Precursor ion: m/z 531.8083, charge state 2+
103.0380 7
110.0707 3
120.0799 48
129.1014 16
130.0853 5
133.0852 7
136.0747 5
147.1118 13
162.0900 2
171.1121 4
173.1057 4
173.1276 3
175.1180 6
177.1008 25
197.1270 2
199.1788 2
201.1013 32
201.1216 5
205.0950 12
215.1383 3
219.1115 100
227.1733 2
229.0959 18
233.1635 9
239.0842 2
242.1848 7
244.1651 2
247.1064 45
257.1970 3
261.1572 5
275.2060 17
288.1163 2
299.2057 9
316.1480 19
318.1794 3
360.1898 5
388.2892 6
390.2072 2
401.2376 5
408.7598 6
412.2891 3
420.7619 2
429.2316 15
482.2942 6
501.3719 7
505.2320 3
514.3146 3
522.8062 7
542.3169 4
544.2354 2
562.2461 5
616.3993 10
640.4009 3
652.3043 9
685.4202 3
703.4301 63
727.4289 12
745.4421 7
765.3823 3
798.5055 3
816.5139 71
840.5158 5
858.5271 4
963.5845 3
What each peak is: 219.11 (a2); 816.51 (y7); 703.43 (y6); 120.08 (immonium F); 247.11 (b2); 316.15 (int(LSD)); 229.10 (b2-H2O); 275.21 (y2); 129.10 (y1-H2O); 429.23 (int(LSDL)); 147.11 (y1); 616.40 (y5); 233.16 (int(FL-CO)); 522.81 (parent-H2O 2+); 242.18 (int(LK)); 501.37 (y4); 482.29 (y8 2+); 408.76 (y7 2+); 388.29 (y3); 261.16 (int(FL)); 562.25 (b5); 360.19 (b3); 201.12 (int(LS)); 130.09 (y1-NH3); 798.51 (y7-H2O); 257.20 (y2-H2O); 173.13 (int(LS-CO)); 685.42 (y6-H2O); 963.58 (y8); 544.24 (b5-H2O); 199.18 (int(LL-CO)); 227.17 (int(LL))
Sequence: (+42.01)-GFLSDLLKK - very high, 99%
Theoretical neutral mass: 1061.6121 Da | Backbone bonds with an ion: 8 of 8 | Protein match: Calretinin (CALB2, P22676) | Location: 134-142 | Organism: Homo sapiens | Precursor neutral mass: 1061.602 Da | Residues the ladder does not order: none

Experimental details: Sample species: Homo sapiens. Digested with trypsin. MS2 fragmentation method: HCD.